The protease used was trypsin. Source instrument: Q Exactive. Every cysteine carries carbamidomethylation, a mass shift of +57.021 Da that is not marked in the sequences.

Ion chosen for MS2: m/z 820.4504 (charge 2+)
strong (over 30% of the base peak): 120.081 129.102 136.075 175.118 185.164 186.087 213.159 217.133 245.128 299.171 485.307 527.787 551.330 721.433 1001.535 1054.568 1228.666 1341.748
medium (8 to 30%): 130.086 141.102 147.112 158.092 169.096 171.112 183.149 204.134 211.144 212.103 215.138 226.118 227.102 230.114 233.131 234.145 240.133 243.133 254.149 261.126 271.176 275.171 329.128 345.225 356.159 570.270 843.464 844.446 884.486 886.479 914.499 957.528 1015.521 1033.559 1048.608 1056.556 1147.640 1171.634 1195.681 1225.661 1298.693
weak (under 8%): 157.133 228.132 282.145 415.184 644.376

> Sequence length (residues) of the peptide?
17 residues.

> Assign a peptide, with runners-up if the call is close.
NALLGGLSAAQLADVAR, probability 90%

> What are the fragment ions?
158.09,a2
175.12,y1
186.09,b2
212.10,SAA-H2O internal
228.13,LGG internal
230.11,SAA internal
271.18,a3
282.15,b3-NH3
299.17,b3
345.23,y3
644.38,y6
843.46,y8
914.50,y9
1001.54,y10
1171.63,y12
1228.67,y13
1341.75,y14

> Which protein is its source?
Helicase ATP-binding domain-containing protein (PANT1444_LOCUS15778, A0A7S0F0X3), residues 627 to 643.

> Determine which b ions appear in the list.
b2 and b3.

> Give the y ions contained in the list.
y1, y3, y6, y8, y9, y10, y12, y13 and y14.

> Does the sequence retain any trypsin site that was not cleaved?
Missed sites: 0.